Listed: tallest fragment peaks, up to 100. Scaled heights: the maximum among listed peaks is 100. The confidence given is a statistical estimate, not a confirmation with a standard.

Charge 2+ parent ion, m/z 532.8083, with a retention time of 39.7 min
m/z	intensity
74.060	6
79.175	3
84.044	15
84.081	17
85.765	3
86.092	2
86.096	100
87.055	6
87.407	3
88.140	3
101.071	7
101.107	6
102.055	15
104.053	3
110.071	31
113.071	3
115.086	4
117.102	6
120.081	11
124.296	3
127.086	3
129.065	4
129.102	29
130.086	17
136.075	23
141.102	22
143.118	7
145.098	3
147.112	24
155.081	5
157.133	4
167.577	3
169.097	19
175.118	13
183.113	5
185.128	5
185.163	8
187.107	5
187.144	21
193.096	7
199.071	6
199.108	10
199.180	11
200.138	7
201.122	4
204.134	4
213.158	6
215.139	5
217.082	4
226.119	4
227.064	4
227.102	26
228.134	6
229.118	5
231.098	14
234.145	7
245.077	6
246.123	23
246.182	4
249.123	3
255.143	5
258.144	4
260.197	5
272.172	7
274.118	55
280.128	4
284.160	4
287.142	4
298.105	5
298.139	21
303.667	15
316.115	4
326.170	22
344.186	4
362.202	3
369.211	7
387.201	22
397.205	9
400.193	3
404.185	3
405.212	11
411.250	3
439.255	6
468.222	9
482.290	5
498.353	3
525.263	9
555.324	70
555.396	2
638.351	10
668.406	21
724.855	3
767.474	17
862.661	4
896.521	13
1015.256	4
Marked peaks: 86.096 is L/I immonium, 555.324 is y4, 326.170 is int. PEV, 141.102 is a2, 298.139 is b3, 668.406 is y5, 169.097 is b2, 767.474 is y6, 84.044 is E-H2O immonium, 102.055 is E immonium, 175.118 is y1, 896.521 is y7, 397.205 is b4, 369.211 is a4, 272.172 is y2, 439.255 is int. PEVL, 255.143 is y2-NH3, 280.128 is b3-H2O
Proposed sequence: APEVLPK[Carboxymethyl]PR, probability 75%
Observed mass: 1063.602 Da

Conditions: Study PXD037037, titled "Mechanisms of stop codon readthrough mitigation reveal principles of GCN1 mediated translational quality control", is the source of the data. Species listed for the study: Caenorhabditis elegans and Homo sapiens. Worm lysates were used for GFP-Trap or UV-crosslinked biotinylated-probe mRNA pull-down. Bound proteins were digested on-bead with the iST kit (trypsin) and measured label-free on a Q Exactive HF. For digestion, trypsin was used. Acquisition details: instrument Q Exactive HF, fragmentation HCD.